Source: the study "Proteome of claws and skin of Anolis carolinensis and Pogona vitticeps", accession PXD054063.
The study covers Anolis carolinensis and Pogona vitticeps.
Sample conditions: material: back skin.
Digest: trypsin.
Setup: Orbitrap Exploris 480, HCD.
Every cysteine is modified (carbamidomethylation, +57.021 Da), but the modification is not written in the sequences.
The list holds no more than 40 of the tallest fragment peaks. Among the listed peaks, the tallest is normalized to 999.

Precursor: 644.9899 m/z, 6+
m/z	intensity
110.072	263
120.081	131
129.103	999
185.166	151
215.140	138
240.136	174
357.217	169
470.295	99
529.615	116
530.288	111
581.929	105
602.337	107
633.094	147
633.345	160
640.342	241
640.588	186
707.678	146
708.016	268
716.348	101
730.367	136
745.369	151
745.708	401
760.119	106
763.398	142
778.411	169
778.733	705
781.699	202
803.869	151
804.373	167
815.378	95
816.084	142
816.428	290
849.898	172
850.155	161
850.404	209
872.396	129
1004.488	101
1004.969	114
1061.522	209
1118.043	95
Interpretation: IEKVPFDAATLHVTPTMAAQHGMEDDGTGNKQIWR (low)
Observed mass: 3863.896 Da
Explained peaks: 110.072 imm(H), 120.081 imm(F), 215.140 a_2, 470.295 b_4, 530.288 y_9^2+, 581.929 y_15^3+, 602.337 y_4, 781.699 y_21^3+, 803.869 y_14^2+, 804.373 y_14^2+ iso1, 815.378 y_22^3+, 872.396 y_15^2+